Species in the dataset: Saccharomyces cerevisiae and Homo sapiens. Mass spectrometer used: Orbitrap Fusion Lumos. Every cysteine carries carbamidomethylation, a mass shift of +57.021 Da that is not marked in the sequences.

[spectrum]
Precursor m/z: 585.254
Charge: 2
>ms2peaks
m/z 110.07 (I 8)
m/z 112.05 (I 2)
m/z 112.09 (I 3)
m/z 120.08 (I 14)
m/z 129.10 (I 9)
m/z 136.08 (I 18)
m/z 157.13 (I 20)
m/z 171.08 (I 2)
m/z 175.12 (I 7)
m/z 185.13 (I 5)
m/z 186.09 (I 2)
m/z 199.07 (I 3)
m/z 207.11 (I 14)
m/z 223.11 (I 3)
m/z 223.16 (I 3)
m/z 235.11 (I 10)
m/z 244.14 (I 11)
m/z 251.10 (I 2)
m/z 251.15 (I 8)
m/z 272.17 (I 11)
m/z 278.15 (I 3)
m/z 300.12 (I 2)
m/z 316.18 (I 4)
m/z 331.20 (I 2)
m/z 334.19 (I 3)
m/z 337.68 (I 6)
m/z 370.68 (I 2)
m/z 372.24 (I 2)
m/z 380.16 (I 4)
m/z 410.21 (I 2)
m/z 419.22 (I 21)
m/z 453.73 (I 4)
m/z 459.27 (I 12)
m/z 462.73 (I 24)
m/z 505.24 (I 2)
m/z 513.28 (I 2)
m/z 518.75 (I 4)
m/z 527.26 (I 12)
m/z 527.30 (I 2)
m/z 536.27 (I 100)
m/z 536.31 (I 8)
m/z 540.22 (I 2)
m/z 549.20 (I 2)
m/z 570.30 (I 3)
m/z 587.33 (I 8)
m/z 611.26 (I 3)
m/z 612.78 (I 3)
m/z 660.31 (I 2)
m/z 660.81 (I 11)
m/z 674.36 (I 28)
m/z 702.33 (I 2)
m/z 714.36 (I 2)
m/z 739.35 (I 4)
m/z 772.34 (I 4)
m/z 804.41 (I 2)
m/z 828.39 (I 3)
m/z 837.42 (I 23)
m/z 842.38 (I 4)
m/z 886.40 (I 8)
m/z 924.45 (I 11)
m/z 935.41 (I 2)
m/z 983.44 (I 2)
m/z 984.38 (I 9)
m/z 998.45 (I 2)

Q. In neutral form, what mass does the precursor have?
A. The value is 1168.493 Da, the product of (m/z − 1.00728) and 2.

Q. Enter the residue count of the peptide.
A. A total of 9 residues.

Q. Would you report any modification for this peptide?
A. Yes, it bears phosphorylation on S8.

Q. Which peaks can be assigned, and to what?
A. 175.12 [y1] | 772.34 [y6] | 935.41 [y7] | 235.11 [b2] | 828.39 [b7] | 244.14 [y2-H3PO4] | 372.24 [y3-H3PO4] | 459.27 [y4-H3PO4] | 540.22 [y4-NH3] | 587.33 [y5-H3PO4] | 674.36 [y6-H3PO4] | 337.68 [y6-H3PO4++] | 837.42 [y7-H3PO4] | 419.22 [y7-H3PO4++] | 924.45 [y8-H3PO4] | 462.73 [y8-H3PO4++] | 380.16 [b3-H2O] | 207.11 [a2] | 536.27 [precursor-H3PO4++] | 223.11 [internal SY-CO] | 251.10 [internal SY] | 112.09 [Imm-R-NH3] | 120.08 [Imm-F] | 136.08 [Imm-Y]

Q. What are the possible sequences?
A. FSYSQSKS(+79.97)R
Estimated probability: 95%